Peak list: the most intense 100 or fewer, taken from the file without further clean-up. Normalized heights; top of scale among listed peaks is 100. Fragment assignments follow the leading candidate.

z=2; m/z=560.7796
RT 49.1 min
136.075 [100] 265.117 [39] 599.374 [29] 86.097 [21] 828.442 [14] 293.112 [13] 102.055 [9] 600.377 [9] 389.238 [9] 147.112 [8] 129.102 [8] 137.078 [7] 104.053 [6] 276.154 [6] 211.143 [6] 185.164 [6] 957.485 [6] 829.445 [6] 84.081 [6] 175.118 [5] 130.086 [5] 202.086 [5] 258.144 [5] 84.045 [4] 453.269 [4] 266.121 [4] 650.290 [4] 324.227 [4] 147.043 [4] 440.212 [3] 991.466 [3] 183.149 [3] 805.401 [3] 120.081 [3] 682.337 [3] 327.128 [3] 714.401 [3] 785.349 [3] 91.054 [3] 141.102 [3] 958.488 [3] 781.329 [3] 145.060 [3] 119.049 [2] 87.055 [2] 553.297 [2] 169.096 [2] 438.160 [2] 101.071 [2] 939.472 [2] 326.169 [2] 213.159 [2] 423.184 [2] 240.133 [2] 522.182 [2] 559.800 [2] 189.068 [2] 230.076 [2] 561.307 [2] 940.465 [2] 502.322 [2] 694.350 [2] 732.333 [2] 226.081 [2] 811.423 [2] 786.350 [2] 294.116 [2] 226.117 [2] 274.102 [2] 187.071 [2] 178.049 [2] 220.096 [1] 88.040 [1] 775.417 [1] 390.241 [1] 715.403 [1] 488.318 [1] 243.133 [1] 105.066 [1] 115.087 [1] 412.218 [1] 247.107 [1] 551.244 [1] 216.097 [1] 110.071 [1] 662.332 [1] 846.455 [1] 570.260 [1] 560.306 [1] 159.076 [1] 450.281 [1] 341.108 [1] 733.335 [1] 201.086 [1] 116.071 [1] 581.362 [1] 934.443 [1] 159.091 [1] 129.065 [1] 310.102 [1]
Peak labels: 147.112 (y1), 276.154 (y2), 389.238 (y3), 502.322 (y4), 599.374 (y5), 714.401 (y6), 828.442 (y7), 957.485 (y8), 293.112 (b2), 522.182 (b4), 129.102 (y1-18), 130.086 (y1-17), 258.144 (y2-18), 581.362 (y5-18), 811.423 (y7-17), 939.472 (y8-18), 265.117 (a2), 183.149 (int PL-28), 211.143 (int PL), 230.076 (int ND), 243.133 (int LE), 324.227 (int PLL), 326.169 (int DPL), 327.128 (int NDP), 440.212 (int NDPL), 453.269 (int PLLE), 84.045 (Imm-E-18), 84.081 (Imm-K-17), 86.097 (Imm-L/I), 87.055 (Imm-N), 88.040 (Imm-D), 102.055 (Imm-E), 136.075 (Imm-Y), 137.078 (Imm-Y 13C), 266.121 (a2 13C), 294.116 (b2 13C), 390.241 (y3 13C), 600.377 (y5 13C), 715.403 (y6 13C), 829.445 (y7 13C), 958.488 (y8 13C)
Candidate: YENDPLLEK
P(correct): 99%
Calculated mass: 1119.5448 Da; Explained intensity: 74%; Bond coverage: 8 of 8; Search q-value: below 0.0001; Source protein: Envoplakin-like (LOC115575925, A0A671U1Y1); Residues: 1303-1311; Measured neutral mass: 1119.545 Da

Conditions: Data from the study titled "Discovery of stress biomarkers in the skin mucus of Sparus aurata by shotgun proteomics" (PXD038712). Organism: Sparus aurata. Conditions of this sample: material: skin mucus; treatment: hypoxia. Enzymatic digestion was performed using trypsin. Acquisition was done on Q Exactive.